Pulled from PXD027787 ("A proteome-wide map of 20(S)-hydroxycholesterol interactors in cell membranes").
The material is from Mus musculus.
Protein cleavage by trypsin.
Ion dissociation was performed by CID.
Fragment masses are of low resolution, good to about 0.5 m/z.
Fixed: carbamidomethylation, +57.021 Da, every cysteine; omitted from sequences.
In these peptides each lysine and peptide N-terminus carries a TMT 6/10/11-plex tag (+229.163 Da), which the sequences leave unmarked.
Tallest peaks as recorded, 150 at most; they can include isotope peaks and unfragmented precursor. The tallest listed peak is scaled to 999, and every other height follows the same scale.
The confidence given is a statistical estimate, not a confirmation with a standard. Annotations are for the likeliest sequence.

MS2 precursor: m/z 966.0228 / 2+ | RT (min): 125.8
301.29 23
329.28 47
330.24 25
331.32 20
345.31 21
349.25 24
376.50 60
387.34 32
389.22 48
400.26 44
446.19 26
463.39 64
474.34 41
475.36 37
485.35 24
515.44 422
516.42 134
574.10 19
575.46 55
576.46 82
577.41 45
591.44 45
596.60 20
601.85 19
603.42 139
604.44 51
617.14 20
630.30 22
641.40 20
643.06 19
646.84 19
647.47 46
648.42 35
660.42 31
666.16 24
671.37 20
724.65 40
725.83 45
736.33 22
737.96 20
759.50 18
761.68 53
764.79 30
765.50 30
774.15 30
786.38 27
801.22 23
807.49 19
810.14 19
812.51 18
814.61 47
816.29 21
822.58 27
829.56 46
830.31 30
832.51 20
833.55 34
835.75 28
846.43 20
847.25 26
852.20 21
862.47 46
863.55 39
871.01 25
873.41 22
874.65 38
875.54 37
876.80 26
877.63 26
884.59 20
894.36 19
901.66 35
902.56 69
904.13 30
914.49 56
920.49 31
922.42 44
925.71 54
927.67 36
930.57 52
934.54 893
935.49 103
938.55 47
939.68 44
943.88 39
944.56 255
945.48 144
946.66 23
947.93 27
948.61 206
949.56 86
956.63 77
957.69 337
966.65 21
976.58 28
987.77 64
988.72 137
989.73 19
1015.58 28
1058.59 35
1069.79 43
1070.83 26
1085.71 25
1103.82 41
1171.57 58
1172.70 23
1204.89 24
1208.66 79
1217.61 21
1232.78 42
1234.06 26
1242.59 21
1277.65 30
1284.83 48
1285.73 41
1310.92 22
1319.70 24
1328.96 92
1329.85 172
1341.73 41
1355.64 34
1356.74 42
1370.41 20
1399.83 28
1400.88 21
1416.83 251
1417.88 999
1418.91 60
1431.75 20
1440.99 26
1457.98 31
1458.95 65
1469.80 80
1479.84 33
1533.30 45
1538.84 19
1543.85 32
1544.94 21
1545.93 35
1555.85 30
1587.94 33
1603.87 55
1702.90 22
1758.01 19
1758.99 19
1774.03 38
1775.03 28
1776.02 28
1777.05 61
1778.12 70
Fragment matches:
376.50	y1 +K
463.39	y2 +S
576.46	y3 +I
647.47	y4 +A
874.65	y6 +NI
987.77	y7 +I
1328.96	y10 +PED
1457.98	y11 +E
345.31	b1 +D
474.34	b2 +E
603.42	b3 +E
829.56	b5 +PE
944.56	b6 +D
1171.57	b8 +IN
1284.83	b9 +I
1555.85	b12 +AIS
1085.71	y8-NH3
1310.92	y10-H2O
1538.84	b12-NH3
575.46	a3
604.44	b3 iso1
945.48	b6 iso1
1172.70	b8 iso1
1285.73	b9 iso1
Candidate: DEEPEDINIAISK [99%]
Explained intensity: 17%; Backbone bonds with an ion: 11 of 12; Precursor neutral mass: 1930.031 Da; Residues whose order the peaks leave open: P4-E5